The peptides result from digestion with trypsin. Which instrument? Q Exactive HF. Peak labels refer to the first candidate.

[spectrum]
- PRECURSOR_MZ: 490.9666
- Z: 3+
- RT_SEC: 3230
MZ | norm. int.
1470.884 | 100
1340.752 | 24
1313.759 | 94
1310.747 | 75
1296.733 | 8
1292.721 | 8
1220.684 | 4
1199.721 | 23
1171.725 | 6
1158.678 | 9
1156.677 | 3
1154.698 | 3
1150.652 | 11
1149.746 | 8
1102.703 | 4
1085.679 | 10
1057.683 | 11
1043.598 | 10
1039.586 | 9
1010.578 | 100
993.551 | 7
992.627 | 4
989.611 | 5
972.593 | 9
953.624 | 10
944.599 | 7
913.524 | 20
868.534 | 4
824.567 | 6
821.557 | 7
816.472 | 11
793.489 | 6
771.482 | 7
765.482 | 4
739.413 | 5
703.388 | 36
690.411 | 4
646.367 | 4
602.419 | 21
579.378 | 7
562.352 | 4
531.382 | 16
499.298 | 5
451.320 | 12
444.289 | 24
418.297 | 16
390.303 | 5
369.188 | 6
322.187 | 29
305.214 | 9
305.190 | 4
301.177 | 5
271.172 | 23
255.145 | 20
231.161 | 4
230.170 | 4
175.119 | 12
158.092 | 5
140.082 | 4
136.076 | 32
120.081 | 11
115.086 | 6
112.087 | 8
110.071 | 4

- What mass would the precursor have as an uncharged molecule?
  The calculation (m/z − 1.00728) × 3 returns 1469.878 Da.

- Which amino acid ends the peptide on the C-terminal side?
  That is arginine (R).

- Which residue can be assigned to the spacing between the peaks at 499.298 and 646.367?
  The gap is 147.069, which matches phenylalanine (F), residue mass 147.068.

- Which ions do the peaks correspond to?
  imm. R-NH3 112.087
imm. F 120.081
y1-NH3 158.092
y1 175.119
b1++ 231.161
y2-NH3 255.145
b2-NH3++ 271.172
tag ion 305.214
y3-NH3 369.188
y4 499.298
y5 646.367
y6 703.388
y7 816.472
y8 913.524
a6 944.599
b6 972.593
y9-NH3 993.551
y9 1010.578
a7 1057.683
b7 1085.679
a8 1171.725
b8 1199.721
parent 1470.884

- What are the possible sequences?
  (+304.21)-RPPLGFLNPR (confidence 0.99)